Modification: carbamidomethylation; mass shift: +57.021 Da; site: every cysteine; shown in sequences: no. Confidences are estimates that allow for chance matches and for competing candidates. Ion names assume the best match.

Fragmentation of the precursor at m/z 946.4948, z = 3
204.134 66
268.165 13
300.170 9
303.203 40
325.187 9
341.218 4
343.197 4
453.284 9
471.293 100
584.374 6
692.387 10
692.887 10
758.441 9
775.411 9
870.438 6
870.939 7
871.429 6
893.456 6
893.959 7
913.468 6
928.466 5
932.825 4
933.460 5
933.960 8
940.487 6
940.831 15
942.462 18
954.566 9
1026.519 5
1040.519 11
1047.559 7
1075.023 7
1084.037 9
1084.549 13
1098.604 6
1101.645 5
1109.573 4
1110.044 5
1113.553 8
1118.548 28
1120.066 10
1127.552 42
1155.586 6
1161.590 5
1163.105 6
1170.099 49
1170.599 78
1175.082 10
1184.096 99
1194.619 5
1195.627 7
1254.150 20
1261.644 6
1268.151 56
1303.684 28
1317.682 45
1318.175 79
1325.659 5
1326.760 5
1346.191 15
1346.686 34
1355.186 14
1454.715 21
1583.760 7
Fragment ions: 204.134 -> y2 +GK, 303.203 -> y3 +V, 471.293 -> y5 +PA, 584.374 -> y6 +L, 758.441 -> y8 +SS, 954.566 -> y10 +PV, 1098.604 -> y12 +GS, 692.387 -> y14(2+) +ER, 1084.549 -> y20(2+), 300.170 -> b2 +LW, 1047.559 -> b8, 1194.619 -> b9 +F, 1325.659 -> b10 +M, 1454.715 -> b11 +E, 1583.760 -> b12 +E, 870.438 -> b13(2+) +R, 942.462 -> b15(2+) +GS, 1040.519 -> b17(2+) +PV, 1084.037 -> b18(2+) +S, 1127.552 -> b19(2+) +S, 1184.096 -> b20(2+) +L, 1268.151 -> b22(2+) +PA, 1317.682 -> b23(2+) +V, 1346.191 -> b24(2+) +G, 933.460 -> b15-18(2+), 933.960 -> b15-17(2+), 1075.023 -> b18-18(2+), 1118.548 -> b19-18(2+), 1175.082 -> b20-18(2+), 940.487 -> prec-18(3+), 940.831 -> prec-17(3+), 268.165 -> internal PAV, 325.187 -> internal PAVG, 692.887 -> y14(2+) isotope, 870.939 -> b13(2+) isotope, 1318.175 -> b23(2+) isotope, 1346.686 -> b24(2+) isotope
Shortlist: {"LWVDRYLTFMEERGSPVSSLPAVGK": "99%"}
Modified residues: none
Molecular formula: C129H201N33O37S
Theoretical neutral mass: 2836.4582 Da
Error: +1.5 ppm
Share of listed intensity explained: 72%
Backbone bonds with an ion: 16 of 24
Protein: AT-rich interactive domain-containing protein 1B (ARID1B, Q8NFD5)
Position in protein: 1141-1165
Taxon: Homo sapiens
Precursor neutral mass: 2836.463 Da
Order taken from the database: L1-W2, V3-R5, Y6-T8, G14-S15, P16-V17, P21-A22

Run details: The sample comes from Homo sapiens. Experimental condition: strain: U2OS; treatment: hydroxyurea; time: 24 h; extract: His10-SUMO-2 conjugate purification (denaturing). Digest: trypsin. Fragmentation by HCD.